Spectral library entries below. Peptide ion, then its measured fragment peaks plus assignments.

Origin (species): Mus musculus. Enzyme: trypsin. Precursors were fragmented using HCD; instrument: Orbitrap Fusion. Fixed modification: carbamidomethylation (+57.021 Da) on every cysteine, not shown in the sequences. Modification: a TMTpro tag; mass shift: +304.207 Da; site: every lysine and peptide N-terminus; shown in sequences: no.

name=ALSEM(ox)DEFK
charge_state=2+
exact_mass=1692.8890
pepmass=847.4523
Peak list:
173.150/12; 173.494/25; 173.504/49; 211.145/16; 230.171/83; 232.177/15
233.181/26; 305.216/59 "tag ion"; 362.237/37; 388.289/17; 408.262/24; 420.243/17
421.155/13; 421.275/20; 436.257/44; 449.270/67; 451.322/100 "y1"; 508.343/55
523.289/13; 598.391/34 "y2"; 624.338/13; 631.413/23; 632.400/11; 636.403/14
649.423/20; 652.333/54; 659.407/72; 709.424/14 "y3-H2O"; 715.385/13; 723.435/78
727.434/44 "y3"; 730.481/24; 758.475/84; 765.417/39; 836.519/50; 838.444/15 "p-H2O++"
842.461/21 "y4"; 852.451/17 "b5"; 857.544/84; 929.494/48; 935.587/38; 967.475/68 "b6"
970.629/48; 978.023/15; 1034.658/16; 1042.583/19; 1057.666/17; 1096.518/40 "b7"
1185.727/14; 1215.588/15 "a8"; 1243.582/19 "b8"; 1244.790/25; 1258.656/27; 1389.690/14
1464.730/12; 1531.748/13; 1531.931/18; 1532.759/50; 1532.925/32; 1535.948/12
1536.933/25; 1537.774/37; 1538.942/29; 1539.777/42
Posterior probability: 98%